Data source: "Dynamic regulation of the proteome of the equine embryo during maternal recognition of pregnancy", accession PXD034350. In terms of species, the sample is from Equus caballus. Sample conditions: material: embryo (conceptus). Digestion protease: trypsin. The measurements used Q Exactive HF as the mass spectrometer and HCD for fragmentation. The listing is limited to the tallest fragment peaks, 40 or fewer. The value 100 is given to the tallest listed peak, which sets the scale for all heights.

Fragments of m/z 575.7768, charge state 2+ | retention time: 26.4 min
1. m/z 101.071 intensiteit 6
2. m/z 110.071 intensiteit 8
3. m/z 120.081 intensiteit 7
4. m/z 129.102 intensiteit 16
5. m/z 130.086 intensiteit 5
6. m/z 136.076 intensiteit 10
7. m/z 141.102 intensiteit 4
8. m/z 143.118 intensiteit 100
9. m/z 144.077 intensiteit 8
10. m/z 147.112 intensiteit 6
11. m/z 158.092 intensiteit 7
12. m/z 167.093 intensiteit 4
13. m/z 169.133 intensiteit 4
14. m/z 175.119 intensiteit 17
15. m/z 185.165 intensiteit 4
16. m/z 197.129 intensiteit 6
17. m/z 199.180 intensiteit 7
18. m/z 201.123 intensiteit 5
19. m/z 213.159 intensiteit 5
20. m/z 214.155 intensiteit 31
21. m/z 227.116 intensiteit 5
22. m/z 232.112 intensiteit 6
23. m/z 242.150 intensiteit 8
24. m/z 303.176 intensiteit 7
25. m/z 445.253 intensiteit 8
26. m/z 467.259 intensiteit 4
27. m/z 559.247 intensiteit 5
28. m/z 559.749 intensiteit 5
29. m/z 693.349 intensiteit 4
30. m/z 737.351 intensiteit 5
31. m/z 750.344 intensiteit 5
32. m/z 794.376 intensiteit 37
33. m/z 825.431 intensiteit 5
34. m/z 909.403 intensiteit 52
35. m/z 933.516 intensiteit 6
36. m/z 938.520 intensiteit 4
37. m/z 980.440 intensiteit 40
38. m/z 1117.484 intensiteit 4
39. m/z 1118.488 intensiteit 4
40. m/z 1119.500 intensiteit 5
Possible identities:
* [Carbamidomethyl]-IADGYEQAAR | 80%
Observed mass: 1149.539 Da
Peak labels:
1. m/z 101.071 intensiteit 6 <imm. Q>
2. m/z 110.071 intensiteit 8 <unknown>
3. m/z 120.081 intensiteit 7 <unknown>
4. m/z 129.102 intensiteit 16 <unknown>
5. m/z 130.086 intensiteit 5 <unknown>
6. m/z 136.076 intensiteit 10 <imm. Y>
7. m/z 141.102 intensiteit 4 <unknown>
8. m/z 143.118 intensiteit 100 <a1>
9. m/z 144.077 intensiteit 8 <unknown>
10. m/z 147.112 intensiteit 6 <unknown>
11. m/z 158.092 intensiteit 7 <y1-17>
12. m/z 167.093 intensiteit 4 <unknown>
13. m/z 169.133 intensiteit 4 <unknown>
14. m/z 175.119 intensiteit 17 <y1>
15. m/z 185.165 intensiteit 4 <unknown>
16. m/z 197.129 intensiteit 6 <unknown>
17. m/z 199.180 intensiteit 7 <unknown>
18. m/z 201.123 intensiteit 5 <unknown>
19. m/z 213.159 intensiteit 5 <unknown>
20. m/z 214.155 intensiteit 31 <a2>
21. m/z 227.116 intensiteit 5 <unknown>
22. m/z 232.112 intensiteit 6 <unknown>
23. m/z 242.150 intensiteit 8 <b2>
24. m/z 303.176 intensiteit 7 <unknown>
25. m/z 445.253 intensiteit 8 <y4>
26. m/z 467.259 intensiteit 4 <unknown>
27. m/z 559.247 intensiteit 5 <b5-18>
28. m/z 559.749 intensiteit 5 <unknown>
29. m/z 693.349 intensiteit 4 <unknown>
30. m/z 737.351 intensiteit 5 <y6>
31. m/z 750.344 intensiteit 5 <unknown>
32. m/z 794.376 intensiteit 37 <y7>
33. m/z 825.431 intensiteit 5 <unknown>
34. m/z 909.403 intensiteit 52 <y8>
35. m/z 933.516 intensiteit 6 <unknown>
36. m/z 938.520 intensiteit 4 <unknown>
37. m/z 980.440 intensiteit 40 <y9>
38. m/z 1117.484 intensiteit 4 <unknown>
39. m/z 1118.488 intensiteit 4 <unknown>
40. m/z 1119.500 intensiteit 5 <unknown>